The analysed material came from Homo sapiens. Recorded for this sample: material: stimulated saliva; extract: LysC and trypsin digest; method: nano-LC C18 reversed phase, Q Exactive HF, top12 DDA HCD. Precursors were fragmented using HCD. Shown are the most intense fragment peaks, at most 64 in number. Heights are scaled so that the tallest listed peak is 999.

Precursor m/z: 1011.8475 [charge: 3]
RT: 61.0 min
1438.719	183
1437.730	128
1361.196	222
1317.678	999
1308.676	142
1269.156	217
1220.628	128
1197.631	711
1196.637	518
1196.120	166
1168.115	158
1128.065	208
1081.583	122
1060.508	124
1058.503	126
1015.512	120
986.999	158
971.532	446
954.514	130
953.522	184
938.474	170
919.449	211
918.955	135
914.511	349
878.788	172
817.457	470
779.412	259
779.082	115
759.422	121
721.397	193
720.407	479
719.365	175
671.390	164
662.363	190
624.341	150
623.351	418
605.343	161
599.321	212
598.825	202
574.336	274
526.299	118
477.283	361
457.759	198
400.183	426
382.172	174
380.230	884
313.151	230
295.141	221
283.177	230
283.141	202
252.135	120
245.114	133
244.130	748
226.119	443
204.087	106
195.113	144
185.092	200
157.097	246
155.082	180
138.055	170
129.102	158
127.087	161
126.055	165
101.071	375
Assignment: SPQSPPGKPQGPPPQGGN(deam)QPQGPPPPPGKPQ, doubtful, 30%; or SPQSPPGKPQGPPPQ(deam)GGNQPQGPPPPPGKPQ, doubtful, 30%; or SPQSPPGKPQGPPPQGGNQ(deam)PQGPPPPPGKPQ, doubtful, 30%; or SPQSPPGKPQGPPPQGGNQPQ(deam)GPPPPPGKPQ, doubtful, 10%
Taxon: Homo sapiens
Precursor neutral mass: 3032.521 Da
Matched peaks (best match):
- imm. Q, 101.071
- internal PG-CO, 127.087
- internal PG, 155.082
- a2, 157.097
- b2, 185.092
- internal PP, 195.113
- y2-H2O, 226.119
- y2, 244.130
- internal PPG, 252.135
- internal PQG, 283.141
- internal PGK, 283.177
- b3-H2O, 295.141
- b3, 313.151
- internal PPGK, 380.230
- b4-H2O, 382.172
- b4, 400.183
- y9 2+, 457.759
- internal PPGKP, 477.283
- y5, 526.299
- internal PPPPGK, 574.336
- y12 2+, 598.825
- internal PPGKPQ, 605.343
- y6, 623.351
- y7, 720.407
- b8, 779.412
- y8, 817.457
- y9, 914.511
- b19 2+, 919.449
- y19 2+, 938.474
- y10-NH3, 954.514
- y10, 971.532
- y20 2+, 986.999
- y21 2+, 1015.512
- b22 2+, 1060.508
- y23 2+, 1128.065
- y12, 1196.637
- y12 13C, 1197.631
- y25 2+, 1220.628
- y26 2+, 1269.156
- y27 2+, 1317.678
- y28 2+, 1361.196